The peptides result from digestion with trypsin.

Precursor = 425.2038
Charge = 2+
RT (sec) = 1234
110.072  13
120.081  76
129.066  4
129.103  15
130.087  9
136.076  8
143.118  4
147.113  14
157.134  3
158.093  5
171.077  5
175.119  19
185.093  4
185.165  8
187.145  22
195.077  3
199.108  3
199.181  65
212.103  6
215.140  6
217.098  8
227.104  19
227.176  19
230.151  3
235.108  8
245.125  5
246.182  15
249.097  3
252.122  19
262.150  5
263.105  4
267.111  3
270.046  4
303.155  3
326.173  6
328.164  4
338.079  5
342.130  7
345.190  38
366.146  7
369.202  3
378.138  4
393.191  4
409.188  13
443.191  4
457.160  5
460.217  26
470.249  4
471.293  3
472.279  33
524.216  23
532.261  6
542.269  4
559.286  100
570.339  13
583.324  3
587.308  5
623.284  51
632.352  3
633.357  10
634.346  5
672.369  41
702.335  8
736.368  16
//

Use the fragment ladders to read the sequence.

Taking the precursor at m/z 425.2038 with its charge of 2+, we get a neutral mass of 848.393 Da.

y series, read from the C-terminus, starting from water plus a proton (19.018):
y1 147.113: +128.095 = K
y2 246.182: +99.069 = V
y4 472.279: +226.097 = a gap that could be E + P
y5 587.308: +115.029 = D
y6 702.335: +115.027 = D
Delta mass, final y ion to intact peptide (MH+): 147.07 = F

Result: FDD[gap 226.097]VK, incomplete where a mass is shown.

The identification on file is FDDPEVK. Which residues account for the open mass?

PE accounts for the 226.097 gap (calc. 226.095).
The peptide's calculated mass is 848.392 Da.

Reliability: very strong
Explained peaks:
* 120.081 = imm(F)
* 129.103 = y(1)-H2O
* 130.087 = y(1)-NH3
* 147.113 = y(1)
* 235.108 = a(2)
* 246.182 = y(2)
* 263.105 = b(2)
* 472.279 = y(4)
* 587.308 = y(5)
* 702.335 = y(6)